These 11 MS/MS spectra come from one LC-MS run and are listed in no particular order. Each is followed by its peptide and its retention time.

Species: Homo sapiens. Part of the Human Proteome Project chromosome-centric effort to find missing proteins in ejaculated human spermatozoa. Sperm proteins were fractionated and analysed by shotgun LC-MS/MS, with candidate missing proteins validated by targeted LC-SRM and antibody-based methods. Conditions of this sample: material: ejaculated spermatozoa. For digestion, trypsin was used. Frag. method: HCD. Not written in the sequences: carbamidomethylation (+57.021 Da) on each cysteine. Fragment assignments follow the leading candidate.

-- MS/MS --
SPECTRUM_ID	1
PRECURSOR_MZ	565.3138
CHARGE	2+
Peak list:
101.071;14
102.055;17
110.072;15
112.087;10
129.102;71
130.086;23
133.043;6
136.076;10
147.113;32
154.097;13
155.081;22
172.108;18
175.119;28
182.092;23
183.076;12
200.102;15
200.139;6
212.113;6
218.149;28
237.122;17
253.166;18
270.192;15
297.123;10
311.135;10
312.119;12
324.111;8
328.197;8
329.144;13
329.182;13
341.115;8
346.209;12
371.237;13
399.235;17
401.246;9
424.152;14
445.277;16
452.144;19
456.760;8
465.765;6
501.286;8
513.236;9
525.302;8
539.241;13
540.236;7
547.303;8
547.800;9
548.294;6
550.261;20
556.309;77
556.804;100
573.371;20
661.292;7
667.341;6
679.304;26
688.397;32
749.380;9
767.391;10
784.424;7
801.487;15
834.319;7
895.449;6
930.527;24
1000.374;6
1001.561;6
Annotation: 147.113 = y_1 +K, 218.149 = y_2 +A, 346.209 = y_3 +Q, 445.277 = y_4 +V, 573.371 = y_5 +K, 688.397 = y_6 +D, 801.487 = y_7 +L, 401.246 = y_7^2+, 930.527 = y_8 +E, 465.765 = y_8^2+, 1001.561 = y_9 +A, 501.286 = y_9^2+, 200.102 = b_2 +QA, 329.144 = b_3 +E, 784.424 = b_7, 129.102 = y_1-18, 130.086 = y_1-17, 200.139 = y_2-18, 328.197 = y_3-18, 329.182 = y_3-17, 456.760 = y_8-18^2+, 182.092 = b_2-18, 183.076 = b_2-17, 311.135 = b_3-18, 312.119 = b_3-17, 539.241 = b_5-18, 540.236 = b_5-17, 667.341 = b_6-18, 767.391 = b_7-17, 895.449 = b_8-17, 101.071 = a_1, 172.108 = a_2, 556.309 = p-18^2+, 556.804 = p-17^2+, 102.055 = E immonium
Sequence: QAELDKVQAK
Posterior probability: 99%
Runners-up: -
Eluted at 46.5 min

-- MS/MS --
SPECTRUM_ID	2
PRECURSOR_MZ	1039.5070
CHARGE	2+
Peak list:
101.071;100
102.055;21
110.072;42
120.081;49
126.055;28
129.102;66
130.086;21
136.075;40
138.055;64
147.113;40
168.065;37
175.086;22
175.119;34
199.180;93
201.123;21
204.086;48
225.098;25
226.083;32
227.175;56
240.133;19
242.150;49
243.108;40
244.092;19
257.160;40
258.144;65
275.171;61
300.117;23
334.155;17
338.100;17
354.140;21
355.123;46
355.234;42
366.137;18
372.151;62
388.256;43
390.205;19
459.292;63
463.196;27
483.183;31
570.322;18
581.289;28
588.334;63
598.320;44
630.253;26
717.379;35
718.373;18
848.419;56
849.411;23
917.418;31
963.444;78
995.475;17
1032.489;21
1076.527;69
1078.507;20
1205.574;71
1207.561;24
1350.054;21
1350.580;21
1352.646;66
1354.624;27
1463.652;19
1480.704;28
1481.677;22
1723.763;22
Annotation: 147.113 = y_1 +K, 275.171 = y_2 +Q, 388.256 = y_3 +I, 459.292 = y_4 +A, 588.334 = y_5 +E, 717.379 = y_6 +E, 848.419 = y_7 +M, 963.444 = y_8 +D, 1076.527 = y_9 +L, 1205.574 = y_10 +E, 1352.646 = y_11 +F, 1480.704 = y_12 +Q, 227.175 = b_2 +LL, 355.234 = b_3 +Q, 598.320 = b_5 +NE, 129.102 = y_1-18, 130.086 = y_1-17, 257.160 = y_2-18, 258.144 = y_2-17, 570.322 = y_5-18, 917.418 = y_15-18^2+, 581.289 = b_5-17, 199.180 = a_2, 226.083 = int. NE-18, 242.150 = int. LQ, 243.108 = int. QN, 244.092 = int. NE, 354.140 = int. QNE-18, 372.151 = int. QNE, 390.205 = int. FEL, 101.071 = Q immonium, 102.055 = E immonium, 120.081 = F immonium
Sequence: LLQNEQFELDMEEAIQK
Posterior probability: 99%
Runners-up: -
Eluted at 221.2 min

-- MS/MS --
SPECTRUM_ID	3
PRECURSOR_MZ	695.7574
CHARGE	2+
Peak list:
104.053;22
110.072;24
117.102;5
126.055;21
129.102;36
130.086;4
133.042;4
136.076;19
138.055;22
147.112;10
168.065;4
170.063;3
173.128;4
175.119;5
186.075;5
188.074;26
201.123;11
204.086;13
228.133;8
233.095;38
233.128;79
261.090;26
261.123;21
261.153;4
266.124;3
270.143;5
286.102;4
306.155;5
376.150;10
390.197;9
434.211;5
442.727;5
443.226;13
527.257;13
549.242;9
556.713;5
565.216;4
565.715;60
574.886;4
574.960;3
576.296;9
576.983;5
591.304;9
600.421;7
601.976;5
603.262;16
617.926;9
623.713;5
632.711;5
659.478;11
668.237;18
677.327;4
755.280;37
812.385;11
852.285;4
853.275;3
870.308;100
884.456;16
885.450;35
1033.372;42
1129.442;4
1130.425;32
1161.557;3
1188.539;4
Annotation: 147.112 = y_1 +K, 261.153 = y_2 +N, 755.280 = y_6, 870.308 = y_7 +N[+0.9840], 1033.372 = y_8 +Y, 1130.425 = y_9 +P, 565.715 = y_9^2+, 261.090 = b_2 +ME, 129.102 = y_1-18, 130.086 = y_1-17, 852.285 = y_7-18, 853.275 = y_7-17, 556.713 = y_9-18^2+, 233.095 = a_2, 233.128 = int. PY-28, 261.123 = int. PY, 376.150 = int. PYN[+0.9840], 104.053 = M immonium, 133.042 = C(cam) immonium, 136.076 = Y immonium
Sequence: MEPYN[+0.9840]SSCCNK
Posterior probability: 99%
Runners-up: -
Eluted at 50.5 min

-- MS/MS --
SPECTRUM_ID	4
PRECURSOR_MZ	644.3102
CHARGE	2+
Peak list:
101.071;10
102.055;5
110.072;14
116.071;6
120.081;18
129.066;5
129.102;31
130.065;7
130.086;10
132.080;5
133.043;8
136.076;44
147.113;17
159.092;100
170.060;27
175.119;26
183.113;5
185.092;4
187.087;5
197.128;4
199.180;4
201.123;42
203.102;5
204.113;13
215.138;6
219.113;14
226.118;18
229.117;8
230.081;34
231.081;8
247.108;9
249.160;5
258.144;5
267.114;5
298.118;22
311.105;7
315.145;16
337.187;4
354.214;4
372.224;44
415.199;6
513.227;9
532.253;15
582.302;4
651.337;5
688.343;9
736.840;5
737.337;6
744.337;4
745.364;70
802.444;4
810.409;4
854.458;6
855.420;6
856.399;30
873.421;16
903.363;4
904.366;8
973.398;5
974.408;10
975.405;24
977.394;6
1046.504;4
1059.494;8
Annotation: 147.113 = y_1 +K, 372.224 = y_3 +PQ, 532.253 = y_4 +C, 688.343 = y_6 +GV, 745.364 = y_7 +G, 873.421 = y_8 +Q, 1059.494 = y_9 +W, 229.117 = b_2 +DI, 415.199 = b_3 +W, 129.102 = y_1-18, 130.086 = y_1-17, 258.144 = y_2-17, 354.214 = y_3-18, 856.399 = y_8-17, 201.123 = a_2, 226.118 = int. PQ, 315.145 = int. WQ, 101.071 = Q immonium, 133.043 = C(cam) immonium, 159.092 = W immonium
Sequence: DIWQGGVCPQK
Posterior probability: 99%
Runners-up: -
Eluted at 130.3 min

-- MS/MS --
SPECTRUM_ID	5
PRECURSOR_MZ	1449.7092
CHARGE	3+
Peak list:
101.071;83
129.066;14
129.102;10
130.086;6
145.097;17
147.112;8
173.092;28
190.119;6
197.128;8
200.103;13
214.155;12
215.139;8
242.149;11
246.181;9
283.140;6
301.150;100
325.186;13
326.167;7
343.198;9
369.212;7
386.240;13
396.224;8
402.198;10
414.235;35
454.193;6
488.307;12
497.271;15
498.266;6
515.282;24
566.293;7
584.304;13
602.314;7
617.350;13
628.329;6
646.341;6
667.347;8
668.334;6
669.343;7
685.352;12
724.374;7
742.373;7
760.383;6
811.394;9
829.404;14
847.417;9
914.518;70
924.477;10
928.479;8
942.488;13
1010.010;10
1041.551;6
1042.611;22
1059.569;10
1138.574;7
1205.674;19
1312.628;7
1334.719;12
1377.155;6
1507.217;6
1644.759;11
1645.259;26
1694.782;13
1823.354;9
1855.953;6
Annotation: 147.112 = y_1 +K, 246.181 = y_2 +V, 488.307 = y_4 +EI, 617.350 = y_5 +E, 914.518 = y_8 +PTV, 1042.611 = y_9 +K, 1205.674 = y_10 +Y, 1855.953 = y_15, 928.479 = y_15^2+, 1010.010 = y_16^2+ +Y, 1138.574 = y_19^2+ +SGI, 1507.217 = y_25^2+, 173.092 = b_2 +TA, 301.150 = b_3 +Q, 414.235 = b_4 +I, 515.282 = b_5 +T, 602.314 = b_6 +S, 760.383 = b_8 +TG, 847.417 = b_9 +S, 1059.569 = b_11 +LV, 129.102 = y_1-18, 130.086 = y_1-17, 283.140 = b_3-18, 396.224 = b_4-18, 497.271 = b_5-18, 584.304 = b_6-18, 685.352 = b_7-18, 742.373 = b_8-18, 829.404 = b_9-18, 942.488 = b_10-18, 1041.551 = b_11-18, 145.097 = a_2, 386.240 = a_4, 197.128 = int. IT-18, 200.103 = int. AQ, 214.155 = int. QI-28, 215.139 = int. IT, 242.149 = int. QI, 325.186 = int. QIT-18, 343.198 = int. QIT, 669.343 = int. PTVEEI, 101.071 = Q immonium
Sequence: TAQITSTGSLVFQNFEESMSGIYTCFLEYKPTVEEIVK
Posterior probability: 99%
Runners-up: -
Eluted at 305.6 min

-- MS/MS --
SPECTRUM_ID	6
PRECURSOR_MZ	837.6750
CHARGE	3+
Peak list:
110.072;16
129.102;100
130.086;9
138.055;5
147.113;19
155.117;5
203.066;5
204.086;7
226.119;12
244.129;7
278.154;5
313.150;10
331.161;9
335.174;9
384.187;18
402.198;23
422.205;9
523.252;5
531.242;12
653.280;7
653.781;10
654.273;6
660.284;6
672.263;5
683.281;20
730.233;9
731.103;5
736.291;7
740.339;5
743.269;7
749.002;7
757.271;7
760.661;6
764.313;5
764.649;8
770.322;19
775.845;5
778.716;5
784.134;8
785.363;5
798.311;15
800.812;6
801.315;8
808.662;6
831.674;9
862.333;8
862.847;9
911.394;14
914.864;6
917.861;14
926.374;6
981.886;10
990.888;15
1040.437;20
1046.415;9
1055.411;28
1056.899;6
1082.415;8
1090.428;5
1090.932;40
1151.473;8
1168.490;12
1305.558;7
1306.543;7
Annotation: 147.113 = y_1 +K, 278.154 = y_2 +M, 335.174 = y_3 +G, 422.205 = y_4 +S, 523.252 = y_5 +T, 683.281 = y_6 +C, 798.311 = y_7 +D, 911.394 = y_8 +L, 1040.437 = y_9 +E, 1168.490 = y_10 +Q, 1305.558 = y_11 +H, 653.280 = y_11^2+, 862.333 = y_14^2+ +CQ[+0.9840]E, 926.374 = y_15^2+ +Q, 990.888 = y_16^2+ +E, 1055.411 = y_17^2+ +E, 1090.932 = y_18^2+ +A, 808.662 = y_20^3+ +DK, 203.066 = b_2 +SD, 331.161 = b_3 +K, 402.198 = b_4 +A, 531.242 = b_5 +E, 660.284 = b_6 +E, 672.263 = b_11^2+, 736.291 = b_12^2+ +Q, 800.812 = b_13^2+ +E, 914.864 = b_15^2+ +LD, 129.102 = y_1-18, 130.086 = y_1-17, 1151.473 = y_10-17, 917.861 = y_15-17^2+, 981.886 = y_16-18^2+, 1046.415 = y_17-18^2+, 1082.415 = y_18-17^2+, 313.150 = b_3-18, 384.187 = b_4-18, 770.322 = b_7-18, 831.674 = p-18^3+, 244.129 = int. DK, 110.072 = H immonium, 653.781 = y_11^2+ M+1, 801.315 = b_13^2+ M+1
Sequence: SDKAEEQCQ[+0.9840]EHQELDCTSGMK
Posterior probability: 85%
Runners-up: SDKAEEQ[+0.9840]CQEHQELDCTSGMK, 10%
These differ only in where the modification sits.
Eluted at 70.1 min

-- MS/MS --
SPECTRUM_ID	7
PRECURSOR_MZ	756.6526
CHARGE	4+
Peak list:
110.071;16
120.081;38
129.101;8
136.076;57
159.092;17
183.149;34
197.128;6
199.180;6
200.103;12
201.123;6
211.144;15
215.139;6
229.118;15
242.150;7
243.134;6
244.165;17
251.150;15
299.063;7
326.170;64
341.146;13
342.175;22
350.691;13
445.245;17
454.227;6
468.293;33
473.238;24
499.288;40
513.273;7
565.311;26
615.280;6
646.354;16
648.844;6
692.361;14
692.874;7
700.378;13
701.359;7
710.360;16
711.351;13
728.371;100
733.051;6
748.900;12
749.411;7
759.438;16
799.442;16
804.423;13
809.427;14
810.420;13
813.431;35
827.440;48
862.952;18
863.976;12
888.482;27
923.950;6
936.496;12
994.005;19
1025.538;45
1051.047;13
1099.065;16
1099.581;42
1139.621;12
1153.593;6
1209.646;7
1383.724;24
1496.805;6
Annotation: 244.165 = y_2 +PK, 499.288 = y_5 +PTG, 646.354 = y_6 +F, 759.438 = y_7 +L, 888.482 = y_8 +E, 1025.538 = y_9 +H, 513.273 = y_9^2+, 1209.646 = y_11 +AI, 648.844 = y_12^2+ +S, 1383.724 = y_13 +S, 692.361 = y_13^2+, 1496.805 = y_14 +L, 748.900 = y_14^2+, 813.431 = y_15^2+ +E, 862.952 = y_16^2+ +V, 936.496 = y_17^2+ +F, 994.005 = y_18^2+ +D, 1099.065 = y_20^2+ +PL, 733.051 = y_20^3+, 251.150 = b_2 +LH, 565.311 = b_5 +SIN, 728.371 = b_6 +Y, 827.440 = b_7 +V, 129.101 = y_1-18, 804.423 = y_15-18^2+, 1139.621 = y_21-18^2+, 710.360 = b_6-18, 711.351 = b_6-17, 809.427 = b_7-18, 810.420 = b_7-17, 700.378 = a_6, 799.442 = a_7, 183.149 = int. PL-28, 197.128 = int. VP, 201.123 = int. SI, 211.144 = int. PL, 215.139 = int. EL-28, 229.118 = int. LD, 243.134 = int. EL, 326.170 = int. PLD, 473.238 = int. PLDF, 110.071 = H immonium, 120.081 = F immonium, 136.076 = Y immonium
Sequence: LHSINYVPLDFVELSSAIHELFPTGPK
Posterior probability: 99%
Runners-up: -
Eluted at 288.6 min

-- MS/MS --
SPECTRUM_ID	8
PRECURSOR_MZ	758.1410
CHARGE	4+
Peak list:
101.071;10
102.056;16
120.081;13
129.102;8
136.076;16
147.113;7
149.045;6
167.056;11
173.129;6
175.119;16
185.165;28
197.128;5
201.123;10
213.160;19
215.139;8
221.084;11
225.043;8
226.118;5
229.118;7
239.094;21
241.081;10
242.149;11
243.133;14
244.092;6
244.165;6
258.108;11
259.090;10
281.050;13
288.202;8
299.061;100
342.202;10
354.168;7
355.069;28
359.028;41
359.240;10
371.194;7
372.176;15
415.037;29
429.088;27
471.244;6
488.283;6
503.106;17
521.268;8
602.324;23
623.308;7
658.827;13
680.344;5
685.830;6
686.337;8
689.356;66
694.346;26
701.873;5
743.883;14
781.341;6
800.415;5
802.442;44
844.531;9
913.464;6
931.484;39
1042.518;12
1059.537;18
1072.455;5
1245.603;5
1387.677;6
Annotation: 175.119 = y_1 +R, 288.202 = y_2 +L, 359.240 = y_3 +A, 488.283 = y_4 +E, 602.324 = y_5 +N, 689.356 = y_6 +S, 802.442 = y_7 +L, 931.484 = y_8 +E, 1059.537 = y_9 +Q, 213.160 = b_2 +LV, 342.202 = b_3 +E, 471.244 = b_4 +E, 1245.603 = b_10, 623.308 = b_10^2+, 658.827 = b_11^2+ +A, 1387.677 = b_12 +A, 694.346 = b_12^2+, 743.883 = b_13^2+ +V, 800.415 = b_14^2+ +L, 913.464 = y_8-18, 1042.518 = y_9-17, 521.268 = y_9-18^2+, 685.830 = b_12-17^2+, 185.165 = a_2, 173.129 = int. LS-28, 201.123 = int. LS, 215.139 = int. LE-28, 229.118 = int. VE, 241.081 = int. EE-18, 242.149 = int. LQ, 243.133 = int. LE, 244.092 = int. EN, 258.108 = int. EQ, 259.090 = int. EE, 354.168 = int. LEE-18, 371.194 = int. ELQ, 372.176 = int. LEE, 101.071 = Q immonium, 102.056 = E immonium, 120.081 = F immonium, 686.337 = b_12-17^2+ M+1
Sequence: LVEEQENKFQAAVLEELQELSNEALR
Posterior probability: 99%
Runners-up: -
Eluted at 281.9 min

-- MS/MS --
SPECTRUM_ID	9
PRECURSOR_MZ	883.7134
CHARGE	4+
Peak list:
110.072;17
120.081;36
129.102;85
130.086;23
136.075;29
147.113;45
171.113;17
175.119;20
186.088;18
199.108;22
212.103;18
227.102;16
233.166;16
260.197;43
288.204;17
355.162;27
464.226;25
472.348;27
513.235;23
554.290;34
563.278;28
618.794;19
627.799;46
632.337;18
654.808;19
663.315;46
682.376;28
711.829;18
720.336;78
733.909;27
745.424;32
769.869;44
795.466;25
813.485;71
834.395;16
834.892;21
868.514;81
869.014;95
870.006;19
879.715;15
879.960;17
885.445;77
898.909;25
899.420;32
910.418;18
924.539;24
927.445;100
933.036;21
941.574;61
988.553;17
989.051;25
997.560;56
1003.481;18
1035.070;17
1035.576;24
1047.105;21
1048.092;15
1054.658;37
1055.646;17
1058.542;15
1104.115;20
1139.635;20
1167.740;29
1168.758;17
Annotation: 147.113 = y_1 +K, 260.197 = y_2 +L, 472.348 = y_4 +IV, 813.485 = y_7 +PED, 941.574 = y_8 +K, 1054.658 = y_9 +I, 1167.740 = y_10 +L, 868.514 = y_15^2+, 933.036 = y_16^2+ +E, 997.560 = y_17^2+ +E, 1047.105 = y_18^2+ +V, 1104.115 = y_19^2+ +N, 1139.635 = y_20^2+ +A, 927.445 = b_8, 464.226 = b_8^2+, 563.278 = b_10^2+ +PT, 627.799 = b_11^2+ +E, 663.315 = b_12^2+ +A, 720.336 = b_13^2+ +N, 769.869 = b_14^2+ +V, 834.395 = b_15^2+ +E, 898.909 = b_16^2+ +E, 1058.542 = b_28^3+, 129.102 = y_1-18, 130.086 = y_1-17, 795.466 = y_7-18, 924.539 = y_8-17, 988.553 = y_17-18^2+, 989.051 = y_17-17^2+, 910.418 = b_8-17, 618.794 = b_11-18^2+, 654.808 = b_12-17^2+, 711.829 = b_13-17^2+, 171.113 = int. PT-28, 186.088 = int. AN, 199.108 = int. PT, 212.103 = int. NP, 227.102 = int. EP, 355.162 = int. PEQ, 682.376 = int. PEQTLL, 834.892 = b_15^2+ M+1, 869.014 = y_15^2+ M+1
Sequence: GRKPDCVNPTEANVEEPEQTLLIKPEDIVLK
Posterior probability: 99%
Runners-up: -
Eluted at 202.2 min

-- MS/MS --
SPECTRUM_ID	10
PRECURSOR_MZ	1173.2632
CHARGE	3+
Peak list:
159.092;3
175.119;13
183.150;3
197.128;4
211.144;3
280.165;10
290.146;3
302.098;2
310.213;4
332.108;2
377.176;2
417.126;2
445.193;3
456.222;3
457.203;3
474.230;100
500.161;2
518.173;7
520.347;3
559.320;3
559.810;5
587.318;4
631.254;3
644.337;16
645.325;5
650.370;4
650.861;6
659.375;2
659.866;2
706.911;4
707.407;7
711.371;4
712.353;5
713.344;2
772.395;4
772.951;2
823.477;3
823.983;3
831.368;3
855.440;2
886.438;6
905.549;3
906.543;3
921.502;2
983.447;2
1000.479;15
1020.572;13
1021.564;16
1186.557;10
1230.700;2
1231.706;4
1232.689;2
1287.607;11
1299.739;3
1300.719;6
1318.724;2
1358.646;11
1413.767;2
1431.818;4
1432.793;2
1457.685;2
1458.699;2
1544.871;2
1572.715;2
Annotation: 175.119 = y_1 +R, 290.146 = y_2 +D, 377.176 = y_3 +S, 474.230 = y_4 +P, 587.318 = y_5 +L, 644.337 = y_6 +G, 772.395 = y_7 +Q, 886.438 = y_8 +N, 1000.479 = y_9 +N, 1186.557 = y_10 +W, 1287.607 = y_11 +T, 1358.646 = y_12 +A, 197.128 = b_2 +VP, 310.213 = b_3 +I, 520.347 = b_5 +PI, 905.549 = b_9, 1020.572 = b_10 +D, 1230.700 = b_12 +PL, 456.222 = y_4-18, 457.203 = y_4-17, 983.447 = y_9-17, 1299.739 = b_13-18, 1300.719 = b_13-17, 183.150 = int. PI-28, 211.144 = int. PI, 302.098 = int. DDA, 332.108 = int. TDD, 417.126 = int. DDAD, 445.193 = int. LTDD, 159.092 = W immonium
Sequence: VPIPITNGLDPLSLLTDDADVATWNNQGLPSDR
Posterior probability: 99%
Runners-up: -
Eluted at 285.1 min

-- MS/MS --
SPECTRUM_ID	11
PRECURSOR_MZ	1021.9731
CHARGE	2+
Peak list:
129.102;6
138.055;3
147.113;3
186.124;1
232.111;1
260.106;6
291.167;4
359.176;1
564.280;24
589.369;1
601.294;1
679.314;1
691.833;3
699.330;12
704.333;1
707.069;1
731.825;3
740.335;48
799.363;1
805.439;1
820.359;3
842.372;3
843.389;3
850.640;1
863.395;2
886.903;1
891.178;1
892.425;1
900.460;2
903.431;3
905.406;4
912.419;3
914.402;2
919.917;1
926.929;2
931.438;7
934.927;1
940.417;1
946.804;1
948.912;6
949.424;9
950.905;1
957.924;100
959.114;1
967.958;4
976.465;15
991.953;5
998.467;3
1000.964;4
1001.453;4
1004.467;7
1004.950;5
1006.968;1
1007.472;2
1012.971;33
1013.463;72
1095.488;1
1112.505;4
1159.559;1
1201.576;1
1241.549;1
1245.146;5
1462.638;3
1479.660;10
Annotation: 147.113 = y_1 +K, 291.167 = y_3 +GS, 564.280 = y_5 +CL, 679.314 = y_6 +D, 842.372 = y_7 +Y, 998.467 = y_8 +R, 1112.505 = y_9 +N, 1241.549 = y_10 +E, 699.330 = y_11^2+ +R, 799.363 = y_13^2+ +AE, 892.425 = y_15^2+ +VS, 260.106 = b_2 +VC, 359.176 = b_3 +V, 931.438 = b_8, 1201.576 = b_10 +NR, 601.294 = b_10^2+, 1479.660 = b_12 +YD, 740.335 = b_12^2+, 820.359 = b_13^2+ +C, 905.406 = b_15^2+ +LG, 948.912 = b_16^2+ +S, 129.102 = y_1-18, 1095.488 = y_9-17, 914.402 = b_8-17, 1462.638 = b_12-17, 731.825 = b_12-17^2+, 940.417 = b_16-17^2+, 232.111 = a_2, 903.431 = a_8, 1012.971 = p-18^2+, 1013.463 = p-17^2+
Sequence: VCVSAERENRYDCLGSK
Posterior probability: 99%
Runners-up: -
Eluted at 84.6 min